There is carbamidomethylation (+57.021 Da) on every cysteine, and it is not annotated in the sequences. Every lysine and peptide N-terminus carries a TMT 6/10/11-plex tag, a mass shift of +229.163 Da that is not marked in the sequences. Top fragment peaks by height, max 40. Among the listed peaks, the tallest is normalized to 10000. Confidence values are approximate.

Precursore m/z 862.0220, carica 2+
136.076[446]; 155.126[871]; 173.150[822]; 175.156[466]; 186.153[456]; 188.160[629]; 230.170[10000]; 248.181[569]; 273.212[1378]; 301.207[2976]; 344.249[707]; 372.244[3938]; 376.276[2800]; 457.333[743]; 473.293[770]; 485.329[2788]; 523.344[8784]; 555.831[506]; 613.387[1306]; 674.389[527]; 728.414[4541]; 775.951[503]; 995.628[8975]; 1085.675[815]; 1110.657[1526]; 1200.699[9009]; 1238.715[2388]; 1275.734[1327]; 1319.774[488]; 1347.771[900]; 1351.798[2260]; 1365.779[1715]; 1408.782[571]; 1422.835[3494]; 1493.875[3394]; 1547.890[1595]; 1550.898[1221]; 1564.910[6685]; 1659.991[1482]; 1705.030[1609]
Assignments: 376.28: y1; 523.34: y2; 995.63: y4; 1110.66: y5; 555.83: y5++; 1238.72: y6; 1351.80: y7; 1422.84: y8; 301.21: b1; 372.24: b2; 485.33: b3; 613.39: b4; 728.41: b5; 1085.68: b6; 1200.70: b7; 1347.77: b8; 674.39: b8++; 273.21: a1; 344.25: a2; 457.33: a3; 1319.77: a8; 473.29: DK internal; 230.17: whole tag
Proposed sequence: AAIQDKDFK - secure, 99%
Mods: only the fixed ones | Elemental formula: C70[13C]12H134N15[15N]3O21 | Calculated monoisotopic mass: 1722.0285 Da | Precursor mass error: +0.6 ppm | Intensity explained: 75% | Cleavages seen: 8 of 8 | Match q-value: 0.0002 | Measured neutral mass: 1722.029 Da | Order not fixed by the main ion series: none

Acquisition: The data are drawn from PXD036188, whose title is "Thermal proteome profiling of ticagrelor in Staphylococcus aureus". Sample source (organism): Staphylococcus aureus. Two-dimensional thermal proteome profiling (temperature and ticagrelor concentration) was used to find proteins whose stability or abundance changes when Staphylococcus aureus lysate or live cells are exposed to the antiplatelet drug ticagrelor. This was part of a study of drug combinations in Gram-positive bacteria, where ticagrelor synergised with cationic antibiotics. Recorded for this sample: tmt mix: ticagrelor doses and temperatures (2D thermal proteome profiling). Proteolysis: trypsin. Acquisition instrument: Q Exactive.